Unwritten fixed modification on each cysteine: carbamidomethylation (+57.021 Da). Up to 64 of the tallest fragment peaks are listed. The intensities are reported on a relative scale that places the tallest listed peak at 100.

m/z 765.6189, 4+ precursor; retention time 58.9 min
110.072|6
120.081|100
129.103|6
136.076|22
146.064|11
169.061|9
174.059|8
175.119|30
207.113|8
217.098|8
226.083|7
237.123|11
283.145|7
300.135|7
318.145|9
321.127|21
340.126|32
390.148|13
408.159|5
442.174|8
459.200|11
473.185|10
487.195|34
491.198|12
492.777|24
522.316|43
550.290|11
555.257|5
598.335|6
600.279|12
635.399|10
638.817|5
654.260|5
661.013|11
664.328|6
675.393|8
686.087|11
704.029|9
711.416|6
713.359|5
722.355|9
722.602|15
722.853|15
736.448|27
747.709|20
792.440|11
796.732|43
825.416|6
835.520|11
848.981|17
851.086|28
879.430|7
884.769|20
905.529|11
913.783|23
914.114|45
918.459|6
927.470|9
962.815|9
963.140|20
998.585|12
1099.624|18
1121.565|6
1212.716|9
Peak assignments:
175.119 → y1+
492.777 → y7++
550.290 → y8++
661.013 → y15+++
704.029 → y16+++
747.709 → y17+++
796.732 → y18+++
851.086 → y19+++
884.769 → y20+++
913.783 → y21+++
722.355 → y22++++
174.059 → b1+
321.127 → b2+
408.159 → b3+
825.416 → y13-NH3++
918.459 → y14-NH3++
390.148 → b3-H2O+
491.198 → b4-H2O+
654.260 → b5-H2O+
146.064 → a1+
120.081 → Imm-F
136.076 → Imm-Y
722.602 → y22++++ M+1
722.853 → y22++++ M+2
914.114 → y21+++ M+1
Putative peptide: [Acetyl]-MFSTYFMEKWAPRQDDMLFYVRR (99%)
PTMs: acetylation on the N-terminus; Elemental formula: C141H203N35O36S3; Error: +5.6 ppm; Explained intensity: 53%; Taxon: Homo sapiens; Residues the ladder does not order: K9-D15, M17-R22

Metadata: This one is from Homo sapiens. Note that fragmentation was by HCD.